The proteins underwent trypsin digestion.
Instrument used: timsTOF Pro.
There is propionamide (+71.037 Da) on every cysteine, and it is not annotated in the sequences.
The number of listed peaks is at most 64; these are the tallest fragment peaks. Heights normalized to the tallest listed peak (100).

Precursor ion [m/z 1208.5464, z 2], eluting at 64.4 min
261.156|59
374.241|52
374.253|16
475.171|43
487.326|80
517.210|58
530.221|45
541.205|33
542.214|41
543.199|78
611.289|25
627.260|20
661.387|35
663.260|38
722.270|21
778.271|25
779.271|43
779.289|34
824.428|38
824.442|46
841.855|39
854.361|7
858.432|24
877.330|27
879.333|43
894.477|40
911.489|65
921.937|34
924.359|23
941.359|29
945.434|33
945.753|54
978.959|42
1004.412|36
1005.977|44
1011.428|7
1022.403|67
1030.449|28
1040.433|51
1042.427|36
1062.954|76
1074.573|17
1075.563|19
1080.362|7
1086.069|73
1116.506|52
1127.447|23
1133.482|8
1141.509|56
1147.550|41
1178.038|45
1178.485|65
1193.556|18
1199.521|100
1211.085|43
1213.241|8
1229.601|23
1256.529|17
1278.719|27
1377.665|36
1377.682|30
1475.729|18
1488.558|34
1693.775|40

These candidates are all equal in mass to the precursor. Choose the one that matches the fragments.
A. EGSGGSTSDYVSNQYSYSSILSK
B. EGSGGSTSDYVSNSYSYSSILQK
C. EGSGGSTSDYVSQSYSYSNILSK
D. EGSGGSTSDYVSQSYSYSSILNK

D: EGSGGSTSDYVSQSYSYSSILNK.

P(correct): 99%
Fragment annotation: 261.156 y2+ | 374.241 y3+ | 487.326 y4+ | 661.387 y6+ | 824.442 y7+ | 911.489 y8+ | 1475.729 y13+ | 475.171 b6+ | 663.260 b8+ | 778.271 b9+ | 941.359 b10+ | 1040.433 b11+ | 1127.447 b12+ | 1005.977 y18-H2O++ | 1022.403 b11-H2O+ | 1488.558 b15-NH3+ | 1199.521 precursor-H2O++